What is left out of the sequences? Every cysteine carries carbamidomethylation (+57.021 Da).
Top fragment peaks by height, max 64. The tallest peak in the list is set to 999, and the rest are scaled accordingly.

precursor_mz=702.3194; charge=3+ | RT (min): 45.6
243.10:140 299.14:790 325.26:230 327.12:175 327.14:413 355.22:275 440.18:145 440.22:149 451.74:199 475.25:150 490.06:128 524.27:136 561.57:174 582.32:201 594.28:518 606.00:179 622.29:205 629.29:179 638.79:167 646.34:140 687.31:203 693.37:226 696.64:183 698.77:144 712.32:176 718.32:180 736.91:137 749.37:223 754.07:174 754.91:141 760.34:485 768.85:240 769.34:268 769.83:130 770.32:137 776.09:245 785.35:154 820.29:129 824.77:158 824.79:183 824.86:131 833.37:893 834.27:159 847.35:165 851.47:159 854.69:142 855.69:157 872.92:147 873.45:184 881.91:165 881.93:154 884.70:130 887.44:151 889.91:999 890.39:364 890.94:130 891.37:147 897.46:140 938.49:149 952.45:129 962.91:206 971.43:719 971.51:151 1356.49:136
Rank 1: YYIENFDTYFHHNVDK, 90%
PTMs: none
Calculated monoisotopic mass: 2103.9327 Da
Matched intensity: 39%
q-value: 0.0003
Source protein: S-adenosylmethionine synthase (NEF87_002542, A0ABY6HTQ9)
Location: 47-62
Measured neutral mass: 2103.936 Da
Interpreted peaks: 299.14 a2+, 327.14 b2+, 440.22 b3+, 475.25 y4+, 629.29 y10-H2O++, 696.64 parent-NH3+++, 749.37 y6+, 760.34 y12-NH3++, 768.85 y12++, 824.86 y13-NH3++, 833.37 y13++, 889.91 y14++, 962.91 y15-NH3++, 971.43 y15++

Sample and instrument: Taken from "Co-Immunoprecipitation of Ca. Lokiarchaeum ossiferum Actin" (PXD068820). The sample was prepared from Candidatus Lokiarchaeum ossiferum. Recorded for this sample: material: formaldehyde-crosslinked cell lysate; treatment: anti-Lokiactin antibody pull-down; extract: immunoprecipitation, on-bead digest. The enzyme used for digestion was trypsin. The peptides were measured on timsTOF HT.